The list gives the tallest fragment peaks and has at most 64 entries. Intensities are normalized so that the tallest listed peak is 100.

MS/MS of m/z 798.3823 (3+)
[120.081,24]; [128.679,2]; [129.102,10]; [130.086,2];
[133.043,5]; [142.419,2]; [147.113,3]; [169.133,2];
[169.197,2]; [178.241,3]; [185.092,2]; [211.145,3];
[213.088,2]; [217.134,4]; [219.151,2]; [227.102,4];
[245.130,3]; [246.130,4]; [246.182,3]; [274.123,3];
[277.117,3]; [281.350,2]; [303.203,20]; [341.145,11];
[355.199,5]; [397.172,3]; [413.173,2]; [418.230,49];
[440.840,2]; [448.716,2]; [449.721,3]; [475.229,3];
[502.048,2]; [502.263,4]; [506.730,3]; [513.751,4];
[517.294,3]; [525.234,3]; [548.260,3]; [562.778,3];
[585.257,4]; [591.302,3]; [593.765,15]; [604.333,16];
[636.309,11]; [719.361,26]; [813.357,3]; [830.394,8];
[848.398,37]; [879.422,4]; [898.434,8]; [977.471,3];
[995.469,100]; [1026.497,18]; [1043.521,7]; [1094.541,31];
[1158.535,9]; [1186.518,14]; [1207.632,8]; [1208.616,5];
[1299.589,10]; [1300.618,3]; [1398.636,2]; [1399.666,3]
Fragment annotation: 995.469 [y9] | 418.230 [y4] | 848.398 [y8] | 1094.541 [y10] | 719.361 [y7] | 120.081 [immonium F] | 303.203 [y3] | 1026.497 [b9] | 604.333 [y6] | 593.765 [b10 2+] | 1186.518 [b10] | 341.145 [internal PDQ] | 1299.589 [b11] | 129.102 [y1-H2O] | 1158.535 [a10] | 1207.632 [y11] | 830.394 [y8-H2O] | 898.434 [b8] | 355.199 [internal PEK] | 133.043 [immonium C(cam)] | 585.257 [b10-NH3 2+] | 227.102 [internal PE] | 502.263 [b4] | 246.130 [internal C[+57.0215]L-CO] | 513.751 [b9 2+] | 217.134 [a2] | 147.113 [y1] | 277.117 [internal FE] | 246.182 [y2] | 449.721 [b8 2+] | 977.471 [y9-H2O] | 525.234 [internal PSPDQ] | 274.123 [internal C[+57.0215]L] | 397.172 [internal PSPD] | 245.130 [b2] | 517.294 [y5] | 213.088 [internal PD] | 185.092 [internal PS] | 130.086 [y1-NH3]
Plausible peptides:
- FPEKPSPDQC[+57.0215]LVFEDSVN[+0.9840]GVK - firm
Calculated monoisotopic mass: 2392.1257 Da
Mass error: -0.3 ppm
Explained intensity: 85%
Protein's organism: Trichoplusia ni
Neutral mass: 2392.125 Da
Stretches of unproven order: F1-P2, E3-K4, P5-D8

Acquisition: Organisms in this study: Spodoptera frugiperda and Trichoplusia ni. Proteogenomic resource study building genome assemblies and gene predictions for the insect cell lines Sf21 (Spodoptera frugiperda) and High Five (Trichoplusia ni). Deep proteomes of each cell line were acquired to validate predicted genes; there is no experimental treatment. Experimental condition: strain: High Five; material: cells; extract: tryptic peptides, high pH reversed-phase prefractionated; method: MaxQuant Andromeda peak list, HCD FTMS. The digest was prepared with trypsin. The peak lists were processed by MaxQuant, which moves fragments of known charge to their 1+ m/z.